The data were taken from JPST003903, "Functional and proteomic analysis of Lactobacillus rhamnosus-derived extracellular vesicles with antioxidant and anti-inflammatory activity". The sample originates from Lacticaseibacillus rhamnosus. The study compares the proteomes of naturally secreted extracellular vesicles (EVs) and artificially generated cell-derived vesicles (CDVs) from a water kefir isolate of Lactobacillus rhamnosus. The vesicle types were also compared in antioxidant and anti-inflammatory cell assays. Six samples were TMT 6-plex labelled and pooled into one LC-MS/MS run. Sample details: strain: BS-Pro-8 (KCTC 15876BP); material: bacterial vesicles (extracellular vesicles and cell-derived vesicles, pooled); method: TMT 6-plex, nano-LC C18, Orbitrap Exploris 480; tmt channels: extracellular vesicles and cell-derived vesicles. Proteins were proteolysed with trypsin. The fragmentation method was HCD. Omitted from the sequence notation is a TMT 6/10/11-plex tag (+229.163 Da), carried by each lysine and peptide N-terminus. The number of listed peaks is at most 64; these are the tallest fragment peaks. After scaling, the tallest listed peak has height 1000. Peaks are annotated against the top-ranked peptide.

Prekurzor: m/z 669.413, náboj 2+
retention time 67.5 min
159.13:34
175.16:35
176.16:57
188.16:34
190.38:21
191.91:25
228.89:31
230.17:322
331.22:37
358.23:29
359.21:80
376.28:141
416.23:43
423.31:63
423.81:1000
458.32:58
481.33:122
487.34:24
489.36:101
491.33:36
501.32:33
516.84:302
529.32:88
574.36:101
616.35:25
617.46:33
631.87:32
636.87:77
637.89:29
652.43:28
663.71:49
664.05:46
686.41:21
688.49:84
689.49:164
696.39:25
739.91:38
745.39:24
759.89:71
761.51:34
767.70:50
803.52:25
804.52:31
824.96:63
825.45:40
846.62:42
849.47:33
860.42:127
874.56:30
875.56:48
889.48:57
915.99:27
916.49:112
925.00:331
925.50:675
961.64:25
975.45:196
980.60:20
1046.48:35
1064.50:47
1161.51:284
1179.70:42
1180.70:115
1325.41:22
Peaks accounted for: y1 376.28; y2 489.36; y3 652.43; y6 980.60; b1 358.23; b4 686.41; b5 849.47; whole tag 230.17
Putative IDs:
1) QQTVYLK	90%
Formula: C56[13C]8H106N12[15N]2O16 | Monoisotopic mass: 1336.8120 Da | Intensity explained: 11% | Bonds covered: 4 of 6 | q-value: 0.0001 | Precursor neutral mass: 1336.811 Da